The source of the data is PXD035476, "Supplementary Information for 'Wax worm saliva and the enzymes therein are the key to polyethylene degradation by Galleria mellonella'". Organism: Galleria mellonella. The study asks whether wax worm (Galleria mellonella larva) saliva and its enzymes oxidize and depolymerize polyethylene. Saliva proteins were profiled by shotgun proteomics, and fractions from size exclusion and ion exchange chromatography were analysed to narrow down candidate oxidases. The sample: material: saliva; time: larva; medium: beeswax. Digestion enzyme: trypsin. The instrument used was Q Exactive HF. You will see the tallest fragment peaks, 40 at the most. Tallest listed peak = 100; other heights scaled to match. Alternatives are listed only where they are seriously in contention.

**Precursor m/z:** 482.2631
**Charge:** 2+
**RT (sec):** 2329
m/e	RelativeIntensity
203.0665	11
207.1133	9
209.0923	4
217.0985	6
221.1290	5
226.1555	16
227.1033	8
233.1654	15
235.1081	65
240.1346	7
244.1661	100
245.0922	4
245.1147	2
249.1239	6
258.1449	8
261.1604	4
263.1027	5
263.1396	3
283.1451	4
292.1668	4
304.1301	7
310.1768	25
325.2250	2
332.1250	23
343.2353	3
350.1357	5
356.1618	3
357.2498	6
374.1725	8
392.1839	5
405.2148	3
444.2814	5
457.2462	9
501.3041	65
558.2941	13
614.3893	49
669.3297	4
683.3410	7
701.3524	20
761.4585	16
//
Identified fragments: b2 = 203.0665 | int. SF-CO = 207.1133 | int. SF-H2O = 217.0985 | y2-H2O = 226.1555 | int. FL-CO = 233.1654 | int. SF = 235.1081 | int. LGS-H2O = 240.1346 | y2 = 244.1661 | int. LGS = 258.1449 | int. FL = 261.1604 | b3-H2O = 332.1250 | b3 = 350.1357 | y3 = 357.2498 | int. SFLG = 405.2148 | y4 = 444.2814 | y5 = 501.3041 | y6 = 614.3893 | y7 = 761.4585
Leading candidate: DSFLGSLPK (prob. 99%)
Theoretical neutral mass: 962.5073 Da | Precursor mass error: +4.5 ppm | Bond coverage: 6 of 8 | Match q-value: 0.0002 | Protein match: Lipase 3-like (LOC113510451, A0A6J1W9E7) | Location: 321-329 | Measured neutral mass: 962.512 Da | Order taken from the database: D1-S2, P8-K9